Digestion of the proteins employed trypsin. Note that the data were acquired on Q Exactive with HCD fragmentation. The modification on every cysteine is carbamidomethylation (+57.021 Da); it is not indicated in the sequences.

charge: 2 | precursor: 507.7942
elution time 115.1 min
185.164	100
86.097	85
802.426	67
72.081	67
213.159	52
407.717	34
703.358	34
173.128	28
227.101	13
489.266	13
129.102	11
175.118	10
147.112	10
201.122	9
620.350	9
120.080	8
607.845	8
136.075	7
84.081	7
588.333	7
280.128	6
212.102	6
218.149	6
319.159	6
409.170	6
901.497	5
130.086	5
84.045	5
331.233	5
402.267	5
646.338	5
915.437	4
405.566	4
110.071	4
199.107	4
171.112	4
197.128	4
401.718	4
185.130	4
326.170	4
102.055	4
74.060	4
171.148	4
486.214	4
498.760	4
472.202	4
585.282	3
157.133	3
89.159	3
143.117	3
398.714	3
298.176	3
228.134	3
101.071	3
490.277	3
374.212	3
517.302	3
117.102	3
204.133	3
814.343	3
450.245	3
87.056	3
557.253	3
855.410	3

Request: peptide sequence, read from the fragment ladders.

With a charge of 2+, the precursor at m/z 507.7942 amounts to 1013.574 Da as a neutral molecule.

Here is the y series, read from the C-terminus and starting from water plus a proton (19.018):
y1 147.112: +128.094 = K
y2 218.149: +71.037 = A
y3 331.233: +113.084 = L/I
y4 402.267: +71.034 = A
y6 646.338: +244.071 = a gap, perhaps D + E, or M(+15.99) + P
y7 703.358: +57.020 = G
y8 802.426: +99.068 = V
y9 901.497: +99.071 = V
Gap between the last y ion and the whole peptide (MH+): 113.08 = L/I

Sequence with mass gaps: LVVG[244.071]ALAK. Mass does not tell L from I, so L stands for either.

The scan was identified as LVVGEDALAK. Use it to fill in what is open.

244.071 Da is ED, whose residues add up to 244.070.
Total: 1013.576 Da calculated, 1013.574 Da from the precursor.

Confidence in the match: near certain, 99%
Fragment assignments: a2 = 185.164; imm L/I = 86.097; y8 = 802.426; imm V = 72.081; b2 = 213.159; y7 = 703.358; y1-H2O = 129.102; y1 = 147.112; y2-NH3 = 201.122; imm K-NH3 = 84.081; y2 = 218.149; y9 = 901.497; y1-NH3 = 130.086; imm E-H2O = 84.045; y3 = 331.233; y4 = 402.267; y6 = 646.338; y8++ = 401.718; imm E = 102.055